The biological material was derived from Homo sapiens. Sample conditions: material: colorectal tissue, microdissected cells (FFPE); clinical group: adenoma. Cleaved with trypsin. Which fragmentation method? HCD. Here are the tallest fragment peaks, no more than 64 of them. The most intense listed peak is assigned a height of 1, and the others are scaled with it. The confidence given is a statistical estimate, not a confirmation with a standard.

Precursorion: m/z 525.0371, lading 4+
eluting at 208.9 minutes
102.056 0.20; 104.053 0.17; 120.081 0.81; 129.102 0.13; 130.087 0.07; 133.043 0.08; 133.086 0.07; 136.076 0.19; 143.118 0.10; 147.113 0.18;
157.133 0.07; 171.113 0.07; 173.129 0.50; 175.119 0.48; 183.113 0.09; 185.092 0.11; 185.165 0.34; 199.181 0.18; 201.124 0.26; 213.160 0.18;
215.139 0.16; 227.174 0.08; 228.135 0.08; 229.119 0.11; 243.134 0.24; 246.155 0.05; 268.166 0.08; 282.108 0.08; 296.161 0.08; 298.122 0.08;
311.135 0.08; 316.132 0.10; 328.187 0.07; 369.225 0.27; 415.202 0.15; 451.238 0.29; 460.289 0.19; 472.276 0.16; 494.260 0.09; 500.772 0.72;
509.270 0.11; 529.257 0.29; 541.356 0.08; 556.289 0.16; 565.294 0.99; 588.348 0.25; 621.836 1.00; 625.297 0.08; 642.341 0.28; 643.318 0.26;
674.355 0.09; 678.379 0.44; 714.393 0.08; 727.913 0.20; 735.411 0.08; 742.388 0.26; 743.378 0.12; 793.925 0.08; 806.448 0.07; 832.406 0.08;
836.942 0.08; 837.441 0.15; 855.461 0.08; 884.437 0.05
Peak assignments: 621.836 is y10²⁺ | 565.294 is y9²⁺ | 500.772 is y8²⁺ | 175.119 is y1 | 678.379 is y11²⁺ | 185.165 is a2 | 451.238 is y7²⁺ | 201.124 is int(LD-CO) | 742.388 is b7 | 643.318 is b6 | 243.134 is int(LE) | 727.913 is y12²⁺ | 102.056 is imm(E) | 199.181 is int(IL-CO) | 213.160 is b2 | 104.053 is imm(M) | 556.289 is y9-H2O²⁺ | 215.139 is int(LE-CO) | 415.202 is int(PSMV) | 837.441 is y14²⁺ iso1 | 229.119 is int(LD) | 185.092 is int(PS) | 316.132 is int(PSM) | 143.118 is int(VA-CO) | 494.260 is b5-H2O | 541.356 is y4 | 625.297 is b6-H2O | 227.174 is int(IL) | 836.942 is y14²⁺ | 855.461 is b8 | 133.043 is imm(C(cam)) | 298.122 is int(PSM-H2O) | 328.187 is b3 | 171.113 is int(VA) | 884.437 is y7-NH3
Proposed peptides: {"VLDPSMVILEVAC(cam)EPIRR": "99%"}
Chemical formula: C91H157N25O27S2
Mass error: +3.4 ppm
Protein: Anaphase-promoting complex subunit 2 (ANAPC2, Q9UJX6)
Protein positions: 409-426
Protein's organism: Homo sapiens